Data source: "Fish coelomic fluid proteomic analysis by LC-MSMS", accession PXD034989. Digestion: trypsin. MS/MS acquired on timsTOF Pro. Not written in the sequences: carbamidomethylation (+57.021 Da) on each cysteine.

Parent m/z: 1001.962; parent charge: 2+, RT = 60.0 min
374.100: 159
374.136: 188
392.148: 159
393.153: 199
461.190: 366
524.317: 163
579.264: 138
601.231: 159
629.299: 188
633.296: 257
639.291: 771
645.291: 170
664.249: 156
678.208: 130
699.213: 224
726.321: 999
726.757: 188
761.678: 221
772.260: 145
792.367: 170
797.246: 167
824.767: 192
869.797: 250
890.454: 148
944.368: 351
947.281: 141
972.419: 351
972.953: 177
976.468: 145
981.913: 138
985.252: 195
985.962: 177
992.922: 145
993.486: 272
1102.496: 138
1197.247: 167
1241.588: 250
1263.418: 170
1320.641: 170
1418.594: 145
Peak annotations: y(5) 639.291, y(6) +S 726.321, b(6) 664.249, int. FED-H2O 374.136, int. FED 392.148
Proposed sequence: GQFEDSVTVSNLSPGM[Oxidation]YR
Match confidence: 60%
Lower-ranked matches: another sequence or form, probability 40%
Precursor neutral mass: 2001.909 Da